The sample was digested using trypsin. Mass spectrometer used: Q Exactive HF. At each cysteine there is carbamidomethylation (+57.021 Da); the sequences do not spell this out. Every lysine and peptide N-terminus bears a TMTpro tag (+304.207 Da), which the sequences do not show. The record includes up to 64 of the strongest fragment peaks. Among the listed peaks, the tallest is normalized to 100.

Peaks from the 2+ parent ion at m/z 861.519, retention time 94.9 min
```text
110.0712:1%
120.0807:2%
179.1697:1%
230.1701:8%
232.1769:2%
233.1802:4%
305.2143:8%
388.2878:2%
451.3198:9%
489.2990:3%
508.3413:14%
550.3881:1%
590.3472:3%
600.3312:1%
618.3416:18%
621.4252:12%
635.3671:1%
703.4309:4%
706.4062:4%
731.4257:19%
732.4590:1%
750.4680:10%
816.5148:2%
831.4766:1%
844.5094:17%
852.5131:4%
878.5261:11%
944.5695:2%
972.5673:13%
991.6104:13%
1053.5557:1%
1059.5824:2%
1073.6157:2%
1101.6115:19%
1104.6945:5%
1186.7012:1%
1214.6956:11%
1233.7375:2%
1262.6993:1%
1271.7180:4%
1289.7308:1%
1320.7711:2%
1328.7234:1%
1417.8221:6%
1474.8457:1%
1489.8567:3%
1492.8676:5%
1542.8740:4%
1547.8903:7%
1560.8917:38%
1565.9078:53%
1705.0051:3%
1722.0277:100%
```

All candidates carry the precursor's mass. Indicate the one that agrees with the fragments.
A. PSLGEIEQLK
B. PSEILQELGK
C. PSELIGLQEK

(B)
Matched b and y ions by option: 5 for A, 17 for B and 11 for C.

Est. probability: 0.99
Labelled peaks: 305.2143 [cleaved tag], 451.3198 [y1], 489.2990 [b2], 508.3413 [y2], 590.3472 [a3], 600.3312 [b3-H2O], 618.3416 [b3], 621.4252 [y3], 703.4309 [a4], 731.4257 [b4], 732.4590 [y4-H2O], 750.4680 [y4], 816.5148 [a5], 844.5094 [b5], 852.5131 [precursor-H2O 2+], 878.5261 [y5], 944.5695 [a6], 972.5673 [b6], 991.6104 [y6], 1073.6157 [a7], 1101.6115 [b7], 1104.6945 [y7], 1186.7012 [a8], 1214.6956 [b8], 1233.7375 [y8], 1271.7180 [b9], 1320.7711 [y9], 1722.0277 [precursor]